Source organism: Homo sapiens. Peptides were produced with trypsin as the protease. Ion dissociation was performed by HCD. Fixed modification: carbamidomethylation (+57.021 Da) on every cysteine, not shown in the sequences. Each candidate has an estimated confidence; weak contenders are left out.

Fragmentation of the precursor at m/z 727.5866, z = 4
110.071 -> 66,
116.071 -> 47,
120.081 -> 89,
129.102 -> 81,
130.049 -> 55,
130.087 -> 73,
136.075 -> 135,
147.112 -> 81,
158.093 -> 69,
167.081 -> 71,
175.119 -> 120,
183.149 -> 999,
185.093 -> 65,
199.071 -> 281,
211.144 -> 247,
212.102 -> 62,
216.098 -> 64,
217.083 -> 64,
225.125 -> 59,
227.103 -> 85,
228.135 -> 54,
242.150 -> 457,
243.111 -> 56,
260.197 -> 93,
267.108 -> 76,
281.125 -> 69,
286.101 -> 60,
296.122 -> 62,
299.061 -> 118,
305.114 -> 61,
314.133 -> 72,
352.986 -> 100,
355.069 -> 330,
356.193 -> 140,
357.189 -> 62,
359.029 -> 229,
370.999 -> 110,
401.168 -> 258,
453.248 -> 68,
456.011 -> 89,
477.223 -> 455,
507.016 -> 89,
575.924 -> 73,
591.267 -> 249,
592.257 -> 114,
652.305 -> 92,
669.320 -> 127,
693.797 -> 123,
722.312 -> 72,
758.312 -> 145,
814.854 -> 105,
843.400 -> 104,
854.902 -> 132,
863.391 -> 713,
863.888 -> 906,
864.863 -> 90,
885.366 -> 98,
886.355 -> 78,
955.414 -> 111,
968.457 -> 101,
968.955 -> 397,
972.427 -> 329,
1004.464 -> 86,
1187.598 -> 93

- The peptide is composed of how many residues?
  25 amino acid residues.

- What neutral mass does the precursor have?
  Taking the proton mass 1.00728 off the m/z and then multiplying by 4 gives 2906.317 Da.

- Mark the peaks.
  175.119: y1
477.223: y4
591.267: y5
722.312: y6
885.366: y7
693.797: y11++
758.312: y12++
814.854: y13++
863.391: y14++
575.924: y14+++
968.457: y16++
242.150: b2
356.193: b3
453.248: b4
669.320: b6
972.427: b9
158.093: y1-NH3
225.125: b2-NH3
296.122: int(PSE-H2O)
314.133: int(PSE)
401.168: int(PSES)
136.075: immonium Y
863.888: y14++ 13C

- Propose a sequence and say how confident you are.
  LQNPSESSEPIPLESREEYMNGMNR
Confidence: 99%

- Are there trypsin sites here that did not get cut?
  The chain stayed uncut after R16, which makes 1.

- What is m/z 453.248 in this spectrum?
  The ion at m/z 453.248 is b4, corresponding to the first 4 residues (LQNP), charge 1+.

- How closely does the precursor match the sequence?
  theoretical_mz=727.5866; error=-0.1 ppm.

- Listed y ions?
  y1, y4, y5, y6, y7, y11, y12, y13, y14 and y16.